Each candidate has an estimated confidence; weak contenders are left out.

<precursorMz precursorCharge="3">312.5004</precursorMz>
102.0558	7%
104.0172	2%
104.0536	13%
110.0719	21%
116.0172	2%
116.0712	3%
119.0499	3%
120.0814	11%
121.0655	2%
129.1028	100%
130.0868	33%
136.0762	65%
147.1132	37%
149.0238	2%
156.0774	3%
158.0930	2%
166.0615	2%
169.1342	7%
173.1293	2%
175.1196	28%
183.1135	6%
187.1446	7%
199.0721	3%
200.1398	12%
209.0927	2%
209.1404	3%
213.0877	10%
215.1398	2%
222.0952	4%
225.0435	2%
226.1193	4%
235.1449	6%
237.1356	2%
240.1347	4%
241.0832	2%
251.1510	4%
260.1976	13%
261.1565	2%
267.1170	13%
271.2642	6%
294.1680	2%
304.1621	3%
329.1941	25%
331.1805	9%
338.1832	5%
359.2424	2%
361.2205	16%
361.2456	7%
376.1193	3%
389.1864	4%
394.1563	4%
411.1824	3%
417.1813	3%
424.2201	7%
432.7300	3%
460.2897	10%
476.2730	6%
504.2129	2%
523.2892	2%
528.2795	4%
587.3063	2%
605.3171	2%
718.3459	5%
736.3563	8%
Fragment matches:
102.0558: immonium E
104.0536: immonium M
129.1028: y1-H2O
130.0868: y1-NH3
147.1132: y1
183.1135: b2-NH3
200.1398: b2
260.1976: y2
331.1805: b3
361.2456: y3
376.1193: int(MED)
389.1864: int(KME)
424.2201: y7-NH3²⁺
432.7300: y7²⁺
476.2730: y4
504.2129: int(KMED)
587.3063: y5-H2O
605.3171: y5
718.3459: y6-H2O
736.3563: y6
Potential peptides:
- AKMEDTLK, 0.99
Modifications: none
Formula: C39H70N10O14S
Theoretical neutral mass: 934.4794 Da
Mass error: +0.0 ppm
Cleavages seen: 7 of 7
Protein: Glycine--tRNA ligase (Gars1, Q9CZD3)
Organism: Mus musculus
Order not shown by the fragments: none

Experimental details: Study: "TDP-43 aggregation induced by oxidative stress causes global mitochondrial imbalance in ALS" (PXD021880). Organism: Mus musculus. Peptides were generated by digestion with trypsin. Instrument for these spectra: Q Exactive HF. Fragment peaks have been charge-reduced to 1+ wherever their charge could be determined.